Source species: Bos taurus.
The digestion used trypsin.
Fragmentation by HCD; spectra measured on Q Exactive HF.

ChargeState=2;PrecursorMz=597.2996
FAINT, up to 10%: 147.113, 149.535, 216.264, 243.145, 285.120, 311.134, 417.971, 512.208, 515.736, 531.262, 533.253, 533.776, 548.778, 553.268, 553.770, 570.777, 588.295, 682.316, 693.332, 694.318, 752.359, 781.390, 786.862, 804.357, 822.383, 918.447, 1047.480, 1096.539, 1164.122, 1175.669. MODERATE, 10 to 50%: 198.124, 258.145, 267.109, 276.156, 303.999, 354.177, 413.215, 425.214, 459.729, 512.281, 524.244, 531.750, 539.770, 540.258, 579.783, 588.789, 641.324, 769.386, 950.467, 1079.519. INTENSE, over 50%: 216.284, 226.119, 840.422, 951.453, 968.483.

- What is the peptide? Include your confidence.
  1) PQQAQEVHEK (99%)

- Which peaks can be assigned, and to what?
  147.113 y(1), 276.156 y(2), 413.215 y(3), 512.281 y(4), 641.324 y(5), 769.386 y(6), 840.422 y(7), 968.483 y(8), 1096.539 y(9), 548.778 y(9)^2+, 226.119 b(2), 354.177 b(3), 425.214 b(4), 553.268 b(5), 682.316 b(6), 781.390 b(7), 918.447 b(8), 459.729 b(8)^2+, 1047.480 b(9), 524.244 b(9)^2+, 258.145 y(2)-H2O, 752.359 y(6)-NH3, 950.467 y(8)-H2O, 951.453 y(8)-NH3, 1079.519 y(9)-NH3, 539.770 y(9)-H2O^2+, 540.258 y(9)-NH3^2+, 515.736 b(9)-NH3^2+, 198.124 a(2), 588.295 p-H2O^2+, 588.789 p-NH3^2+, 267.109 int HE

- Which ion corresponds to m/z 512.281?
  The peak at m/z 512.281 comes from y(4), that is, the last 4 residues (VHEK), charge 1+.

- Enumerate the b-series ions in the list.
  b2, b3, b4, b5, b6, b7, b8 and b9.